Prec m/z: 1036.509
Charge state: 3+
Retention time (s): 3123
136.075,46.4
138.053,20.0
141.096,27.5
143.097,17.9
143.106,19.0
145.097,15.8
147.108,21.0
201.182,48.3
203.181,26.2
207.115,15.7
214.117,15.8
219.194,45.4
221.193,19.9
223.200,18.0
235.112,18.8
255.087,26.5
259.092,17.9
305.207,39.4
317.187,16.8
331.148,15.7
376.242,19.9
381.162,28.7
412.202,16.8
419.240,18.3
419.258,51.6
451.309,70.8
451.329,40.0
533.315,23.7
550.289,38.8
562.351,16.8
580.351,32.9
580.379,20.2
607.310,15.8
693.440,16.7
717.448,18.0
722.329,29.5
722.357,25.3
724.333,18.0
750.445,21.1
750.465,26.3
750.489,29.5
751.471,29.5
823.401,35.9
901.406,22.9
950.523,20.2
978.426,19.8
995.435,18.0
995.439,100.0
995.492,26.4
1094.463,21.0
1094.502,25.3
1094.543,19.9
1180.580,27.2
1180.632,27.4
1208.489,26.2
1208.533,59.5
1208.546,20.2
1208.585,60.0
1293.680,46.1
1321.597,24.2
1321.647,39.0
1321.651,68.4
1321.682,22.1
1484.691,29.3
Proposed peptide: [iTRAQ8plex]-NMGN[Deamidated]TGDVNLYAQMIDDAEGLEK[iTRAQ8plex]
Probability: 0.98
Mods: an iTRAQ 8-plex tag on the N-terminus, deamidation on N4 and an iTRAQ 8-plex tag on K23
Theoretical neutral mass: 3106.5048 Da
Matched intensity: 33%
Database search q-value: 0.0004
Order not shown by the fragments: G6-D7, A12-M14, D16-E19, E22-K23
Labelled peaks: 995.439 b7, 419.258 b1, 136.075 Y immonium, 1293.680 y9, 1321.647 b10, 550.289 b2, 823.401 b5, 580.351 y2, 1484.691 b11, 1180.580 y8, 750.465 y4, 722.357 b4, 1094.502 b8, 1208.546 b9, 978.426 b7-NH3, 562.351 y2-H2O, 693.440 y3, 607.310 b3

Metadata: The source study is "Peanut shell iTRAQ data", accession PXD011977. Species sampled: Arachis hypogaea. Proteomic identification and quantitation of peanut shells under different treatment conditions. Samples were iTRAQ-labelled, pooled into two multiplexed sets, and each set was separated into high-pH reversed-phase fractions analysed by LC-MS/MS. Sample details: run type: fraction series; material: shell; extract: high-pH reversed-phase peptide fraction; itraq channels: mixed treatment conditions. The sample was digested using trypsin. MS used: TripleTOF 5600.